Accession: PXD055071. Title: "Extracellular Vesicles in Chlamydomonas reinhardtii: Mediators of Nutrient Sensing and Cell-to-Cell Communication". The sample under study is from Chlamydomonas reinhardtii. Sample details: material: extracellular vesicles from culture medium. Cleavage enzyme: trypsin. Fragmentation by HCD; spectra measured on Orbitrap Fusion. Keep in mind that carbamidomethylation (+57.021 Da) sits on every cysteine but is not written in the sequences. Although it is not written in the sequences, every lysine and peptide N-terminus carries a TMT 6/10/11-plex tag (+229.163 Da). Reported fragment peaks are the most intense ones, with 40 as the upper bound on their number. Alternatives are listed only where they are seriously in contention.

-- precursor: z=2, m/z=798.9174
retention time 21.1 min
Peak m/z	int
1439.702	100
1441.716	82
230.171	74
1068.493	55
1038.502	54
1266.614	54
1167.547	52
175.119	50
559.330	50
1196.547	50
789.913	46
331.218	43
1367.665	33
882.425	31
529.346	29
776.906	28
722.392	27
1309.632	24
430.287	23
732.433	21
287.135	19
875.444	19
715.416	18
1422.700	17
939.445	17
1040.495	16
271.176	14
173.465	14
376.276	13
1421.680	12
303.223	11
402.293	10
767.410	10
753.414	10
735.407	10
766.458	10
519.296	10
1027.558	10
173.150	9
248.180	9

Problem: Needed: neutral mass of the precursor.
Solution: Subtract 1.00728 from the m/z and multiply the result by 2: 1595.820 Da.

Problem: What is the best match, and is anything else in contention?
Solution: TVEYCGEQLLR - high

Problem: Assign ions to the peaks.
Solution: y1 175.119, y4 529.346, y6 715.416, y7 875.444, y8 1038.502, y9 1167.547, y10 1266.614, b1 331.218, b2 430.287, b3 559.330, b4 722.392, b5 882.425, b6 939.445, b7 1068.493, b8 1196.547, b9 1309.632, y2-NH3 271.176, a1 303.223, a2 402.293, a7 1040.495, precursor-H2O(2+) 789.913, tag ion 230.171